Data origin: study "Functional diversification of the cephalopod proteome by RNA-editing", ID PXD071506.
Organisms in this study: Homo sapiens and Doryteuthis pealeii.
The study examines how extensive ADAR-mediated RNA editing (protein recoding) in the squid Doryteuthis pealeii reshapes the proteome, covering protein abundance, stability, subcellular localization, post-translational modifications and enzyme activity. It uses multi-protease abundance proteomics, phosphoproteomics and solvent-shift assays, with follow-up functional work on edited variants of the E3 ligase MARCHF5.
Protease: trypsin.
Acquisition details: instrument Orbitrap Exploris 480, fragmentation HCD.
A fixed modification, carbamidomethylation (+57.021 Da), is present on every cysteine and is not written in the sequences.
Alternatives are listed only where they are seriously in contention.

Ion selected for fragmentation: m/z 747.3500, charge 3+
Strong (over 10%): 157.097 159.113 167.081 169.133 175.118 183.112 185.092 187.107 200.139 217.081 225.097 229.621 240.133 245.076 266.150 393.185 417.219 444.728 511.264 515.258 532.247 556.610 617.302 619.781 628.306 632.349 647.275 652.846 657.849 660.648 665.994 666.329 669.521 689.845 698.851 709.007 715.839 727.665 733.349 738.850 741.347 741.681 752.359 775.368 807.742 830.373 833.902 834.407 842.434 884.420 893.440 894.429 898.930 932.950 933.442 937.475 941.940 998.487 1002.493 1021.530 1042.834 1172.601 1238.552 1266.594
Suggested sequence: DEISEKQATVDNLKDDNQR + a sodium ion in place of a proton (+21.982 Da) (site open)
Confidence in the match: 0.90
Other contenders: -
Fragment ions: {"y(1)": 175.118, "y(3)": 417.219, "y(4)": 532.247, "y(5)": 647.275, "y(6)": 775.368, "y(7)++": 444.728, "y(14)++": 833.902, "y(16)++": 941.940, "y(17)++": 998.487, "y(17)+++": 665.994, "y(18)+++": 709.007, "b(2)": 245.076, "b(7)": 830.373, "b(11)": 1238.552, "b(11)++": 619.781, "b(13)++": 733.349, "y(16)-H2O++": 932.950, "y(16)-NH3++": 933.442, "a(2)": 217.081, "p-H2O+++": 741.347, "p-NH3+++": 741.681, "y(14)++ isotope": 834.407}